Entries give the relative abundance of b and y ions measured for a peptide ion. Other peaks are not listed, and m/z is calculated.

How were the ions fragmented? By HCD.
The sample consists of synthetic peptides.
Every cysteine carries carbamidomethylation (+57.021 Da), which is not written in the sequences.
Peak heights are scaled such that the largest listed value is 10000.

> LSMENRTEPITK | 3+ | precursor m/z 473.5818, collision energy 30
- 147.113 (1295) y1;
- 201.123 (1021) b2;
- 248.160 (2418) y2;
- 416.703 (1392) b7(2+);
- 458.297 (1434) y4;
- 479.769 (727) y8(2+);
- 544.291 (1240) y9(2+);
- 609.811 (4978) y10(2+);
- 653.327 (10000) y11(2+);
- 688.388 (100) y6;
- 832.398 (357) b7;
- 1058.494 (1250) b9;
- 1087.574 (91) y9

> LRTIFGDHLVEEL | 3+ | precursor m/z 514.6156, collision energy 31
- 132.102 (4697) y1;
- 186.124 (111) b3(2+);
- 261.145 (148) y2;
- 270.192 (118) b2;
- 371.240 (111) b3;
- 390.187 (81) y3;
- 402.224 (57) b7(2+);
- 470.754 (10000) b8(2+);
- 484.324 (620) b4;
- 527.296 (7793) b9(2+);
- 576.830 (4868) b10(2+);
- 631.393 (200) b5;
- 641.351 (6924) b11(2+);
- 688.414 (101) b6;
- 705.872 (3589) b12(2+);
- 803.441 (1550) b7;
- 940.500 (1378) b8;
- 1053.584 (386) b9;
- 1152.652 (71) b10;
- 1281.695 (48) b11

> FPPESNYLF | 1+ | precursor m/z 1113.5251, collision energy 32
- 245.128 (4062) b2;
- 279.170 (457) y2;
- 342.181 (1075) b3;
- 471.224 (1270) b4;
- 558.256 (601) b5;
- 672.299 (1294) b6;
- 835.362 (2411) b7;
- 869.404 (1262) y7;
- 948.446 (1936) b8;
- 966.457 (10000) y8

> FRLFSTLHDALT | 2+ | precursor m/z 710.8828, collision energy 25
- 120.066 (97) y1;
- 233.150 (62) y2;
- 304.177 (132) b2;
- 417.261 (46) b3;
- 419.214 (85) y4;
- 433.250 (45) b7(2+);
- 501.780 (845) b8(2+);
- 556.273 (525) y5;
- 559.293 (3911) b9(2+);
- 559.298 (3911) y10(2+);
- 564.329 (133) b4;
- 594.812 (10000) b10(2+);
- 637.349 (1837) y11(2+);
- 651.354 (8716) b11(2+);
- 651.361 (8716) b5;
- 669.357 (125) y6;
- 752.409 (149) b6;
- 770.404 (37) y7;
- 865.493 (673) b7;
- 1002.552 (280) b8;
- 1004.505 (27) y9;
- 1117.579 (129) b9;
- 1117.589 (129) y10;
- 1188.616 (85) b10

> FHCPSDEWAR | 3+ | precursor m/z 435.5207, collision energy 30
- 175.119 (6660) y1;
- 246.156 (6602) y2;
- 285.135 (6309) b2;
- 315.129 (659) b5(2+);
- 432.235 (10000) y3;
- 445.165 (9634) b3;
- 561.278 (4404) y4;
- 676.305 (3857) y5;
- 744.277 (1371) b6;
- 763.337 (251) y6;
- 873.320 (719) b7

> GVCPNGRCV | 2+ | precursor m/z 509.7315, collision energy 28
- 157.097 (575) b2;
- 317.128 (2137) b3;
- 351.671 (1602) y6(2+);
- 431.687 (4705) y7(2+);
- 491.239 (576) y4;
- 605.282 (764) y5;
- 702.335 (10000) y6;
- 862.366 (2052) y7